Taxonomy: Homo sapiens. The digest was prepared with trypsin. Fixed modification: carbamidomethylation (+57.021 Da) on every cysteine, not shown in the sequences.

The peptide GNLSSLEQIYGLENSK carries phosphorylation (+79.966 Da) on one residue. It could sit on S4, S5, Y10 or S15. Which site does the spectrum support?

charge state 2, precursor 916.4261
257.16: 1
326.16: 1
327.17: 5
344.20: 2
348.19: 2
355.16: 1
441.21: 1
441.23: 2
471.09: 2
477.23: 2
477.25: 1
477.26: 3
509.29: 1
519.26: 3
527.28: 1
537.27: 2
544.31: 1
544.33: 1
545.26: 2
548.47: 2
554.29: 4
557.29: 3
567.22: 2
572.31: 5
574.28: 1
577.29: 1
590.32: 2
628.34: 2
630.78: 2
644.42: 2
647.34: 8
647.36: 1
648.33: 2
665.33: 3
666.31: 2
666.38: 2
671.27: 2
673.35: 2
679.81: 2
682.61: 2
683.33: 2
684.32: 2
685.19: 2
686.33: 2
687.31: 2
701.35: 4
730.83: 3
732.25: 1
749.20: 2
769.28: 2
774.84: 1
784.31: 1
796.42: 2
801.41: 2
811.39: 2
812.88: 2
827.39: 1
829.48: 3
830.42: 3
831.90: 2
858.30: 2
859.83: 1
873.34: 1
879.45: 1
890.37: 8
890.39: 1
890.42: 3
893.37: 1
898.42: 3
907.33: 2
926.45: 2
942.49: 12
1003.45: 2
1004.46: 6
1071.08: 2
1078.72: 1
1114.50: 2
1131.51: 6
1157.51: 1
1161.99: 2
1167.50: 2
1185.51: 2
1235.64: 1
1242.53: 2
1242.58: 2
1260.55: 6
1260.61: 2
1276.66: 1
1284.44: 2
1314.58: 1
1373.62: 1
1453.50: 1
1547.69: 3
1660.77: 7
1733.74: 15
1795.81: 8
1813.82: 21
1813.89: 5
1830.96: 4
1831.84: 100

Y10 bears the modification, and the peptide is GNLSSLEQIY(ph)GLENSK. The site that agrees with y7 at 890.37, b9 at 942.49 and y10 at 1260.55 is Y10 and not S5. Agreement with y3 at 348.19, y5 at 590.32 and y6 at 647.34 is found for Y10 but not for S15. Ion evidence (y7 at 890.37, b9 at 942.49 and y10 at 1260.55) fits Y10, not S4.

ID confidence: almost certain
Ion assignments: 257.16: a3 | 348.19: y3 | 355.16: b4-NH3 | 441.21: b5-H2O | 477.23: y4 | 544.31: a6 | 554.29: b6-H2O | 572.31: b6 | 590.32: y5 | 630.78: y10^2 | 647.34: y6 | 673.35: a7 | 683.33: b7-H2O | 684.32: b7-NH3 | 687.31: y11^2 | 701.35: b7 | 730.83: y12^2 | 811.39: b8-H2O | 873.34: y7-NH3 | 890.37: y7 | 942.49: b9 | 1003.45: y8 | 1131.51: y9 | 1167.50: b10-H2O | 1185.51: b10 | 1242.53: b11 | 1260.55: y10 | 1373.62: y11 | 1547.69: y13 | 1660.77: y14 | 1831.84: parent